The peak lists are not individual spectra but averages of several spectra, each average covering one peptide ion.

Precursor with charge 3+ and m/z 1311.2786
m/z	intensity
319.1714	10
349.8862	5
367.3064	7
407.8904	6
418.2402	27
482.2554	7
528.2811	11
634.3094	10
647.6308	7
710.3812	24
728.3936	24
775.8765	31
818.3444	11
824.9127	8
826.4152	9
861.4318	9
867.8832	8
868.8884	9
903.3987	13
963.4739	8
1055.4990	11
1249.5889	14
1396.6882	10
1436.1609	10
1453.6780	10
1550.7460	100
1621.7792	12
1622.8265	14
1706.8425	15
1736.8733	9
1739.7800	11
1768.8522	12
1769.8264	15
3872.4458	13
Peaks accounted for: y3 (319.1714), y4 (418.2402), y6 (634.3094), y8 (861.4318), y12 (1249.5889), y13 (1396.6882), y14 (1453.6780), y15 (1550.7460), y15++ (775.8765), y16 (1621.7792), y17 (1768.8522), b6 (528.2811), b8 (728.3936), b8-H2O (710.3812), y17 13C (1769.8264)
Possible sequences:
1. AASQGLTVSEN[+0.9840]MSDDEVAMLIFAPGFSTAEQVTDVSGR (prob. 0.90)
Mods: deamidation on N11 | Chemical formula: C166H263N43O63S2 | Cleavages seen: 12 of 37 | Protein's organism: Escherichia coli | Order not fixed by the main ion series: A1-L6, T7-V8, S9-I21, S27-E30, Q31-V32, T33-D34, S36-R38

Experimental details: Organism(s): Escherichia coli. Fragmentation type: HCD.